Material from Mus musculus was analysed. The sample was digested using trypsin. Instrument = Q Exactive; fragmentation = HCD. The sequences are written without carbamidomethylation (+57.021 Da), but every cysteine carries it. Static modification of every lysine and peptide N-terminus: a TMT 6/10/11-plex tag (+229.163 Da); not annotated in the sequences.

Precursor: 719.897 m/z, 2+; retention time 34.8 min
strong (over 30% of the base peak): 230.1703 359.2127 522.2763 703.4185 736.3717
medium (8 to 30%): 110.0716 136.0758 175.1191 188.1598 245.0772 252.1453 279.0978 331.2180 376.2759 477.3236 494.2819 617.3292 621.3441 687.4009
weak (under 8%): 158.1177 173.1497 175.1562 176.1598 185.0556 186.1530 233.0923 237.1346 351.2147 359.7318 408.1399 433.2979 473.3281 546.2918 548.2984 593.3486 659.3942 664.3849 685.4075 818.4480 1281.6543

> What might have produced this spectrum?
EYVDPETK, 99%

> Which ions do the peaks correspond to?
376.2759: y1 +K
477.3236: y2 +T
703.4185: y4 +PE
818.4480: y5 +D
359.2127: b1 +E
522.2763: b2 +Y
621.3441: b3 +V
736.3717: b4 +D
685.4075: y4-H2O
331.2180: a1
494.2819: a2
593.3486: a3
136.0758: Imm-Y
230.1703: tag ion

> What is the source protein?
Casein kinase I isoform gamma-1 (Csnk1g1, Q8BTH8), residues 193 to 200.

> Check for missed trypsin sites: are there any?
None were missed.

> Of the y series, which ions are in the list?
y1, y2, y4 and y5.

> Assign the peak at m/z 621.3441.
m/z 621.3441 is labelled b3, which refers to the first 3 residues (EYV), charge 1+.